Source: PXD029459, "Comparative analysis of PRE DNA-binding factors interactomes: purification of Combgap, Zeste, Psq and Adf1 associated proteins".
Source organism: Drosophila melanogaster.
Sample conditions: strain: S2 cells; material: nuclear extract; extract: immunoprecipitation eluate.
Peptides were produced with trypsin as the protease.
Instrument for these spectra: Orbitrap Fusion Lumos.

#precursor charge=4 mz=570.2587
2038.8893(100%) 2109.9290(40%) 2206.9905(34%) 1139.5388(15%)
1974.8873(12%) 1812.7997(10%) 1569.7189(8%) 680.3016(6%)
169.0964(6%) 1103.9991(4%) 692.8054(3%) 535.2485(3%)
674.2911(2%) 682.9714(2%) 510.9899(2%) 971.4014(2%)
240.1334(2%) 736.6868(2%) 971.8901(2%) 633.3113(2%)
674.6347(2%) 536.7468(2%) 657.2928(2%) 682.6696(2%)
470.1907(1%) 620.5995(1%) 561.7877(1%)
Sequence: APAPEAGDGKAEN(deam)GSGEKM(ox)ETSK
Chance of being right: 0.85
Chemical formula: C91H148N26O40S | Calculated mass: 2277.0067 Da | Mass error: -0.4 ppm | Share of listed intensity explained: 86% | Observed mass: 2277.006 Da | Order not shown by the fragments: P4-E5, A6-D8, G9-K10, E12-N13, G14-K23
Fragment annotation: {"535.2485": "y10++", "657.2928": "y12++", "692.8054": "y13++", "1569.7189": "y15", "1812.7997": "y18", "2038.8893": "y20", "680.3016": "y20+++", "2109.9290": "y21", "2206.9905": "y22", "1103.9991": "y22++", "169.0964": "b2", "240.1334": "b3", "1974.8873": "y20-CH4SO", "470.1907": "internal PEAGD"}